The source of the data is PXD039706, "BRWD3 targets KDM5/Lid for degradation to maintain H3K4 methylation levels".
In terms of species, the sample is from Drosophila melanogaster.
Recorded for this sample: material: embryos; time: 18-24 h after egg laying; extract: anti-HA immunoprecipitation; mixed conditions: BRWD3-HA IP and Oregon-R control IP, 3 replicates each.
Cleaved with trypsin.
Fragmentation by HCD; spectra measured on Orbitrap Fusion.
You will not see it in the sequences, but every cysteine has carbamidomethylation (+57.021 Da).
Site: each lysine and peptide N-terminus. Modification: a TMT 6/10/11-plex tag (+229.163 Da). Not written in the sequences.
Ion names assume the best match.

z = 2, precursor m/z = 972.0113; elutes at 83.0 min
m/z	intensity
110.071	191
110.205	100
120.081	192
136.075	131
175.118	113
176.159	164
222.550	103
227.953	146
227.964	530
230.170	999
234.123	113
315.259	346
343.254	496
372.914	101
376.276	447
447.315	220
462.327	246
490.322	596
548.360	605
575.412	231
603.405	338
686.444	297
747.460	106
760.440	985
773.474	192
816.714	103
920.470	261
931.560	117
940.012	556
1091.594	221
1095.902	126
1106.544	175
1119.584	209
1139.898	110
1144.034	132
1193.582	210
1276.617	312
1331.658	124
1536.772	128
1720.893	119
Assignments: {"y1 +K": 376.276, "y2 +A": 447.315, "y3 +T": 548.360, "y5 +PD": 760.440, "y6 +C": 920.470, "y7 +W": 1106.544, "y8 +S": 1193.582, "b1 +L": 343.254, "b2 +F": 490.322, "b3 +L": 603.405, "y9-CH4SO": 1276.617, "y11-CH4SO": 1536.772, "b4-CH4SO": 686.444, "b5-CH4SO": 773.474, "b7-CH4SO": 1119.584, "b9-CH4SO": 1331.658, "a1": 315.259, "a2": 462.327, "a3": 575.412, "precursor-CH4SO++": 940.012, "immonium F": 120.081, "cleaved tag": 230.170}
Leading candidate: LFLM[Oxidation]SWCPDTAK
Posterior probability: 99%
Molecular formula: C83[13C]8H141N17[15N]2O23S2 | Mass error: -0.9 ppm | Share of listed intensity explained: 75% | Bonds covered: 10 of 11 | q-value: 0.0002 | Species: Drosophila melanogaster | Precursor neutral mass: 1942.008 Da | Order not fixed by the main ion series: P8-D9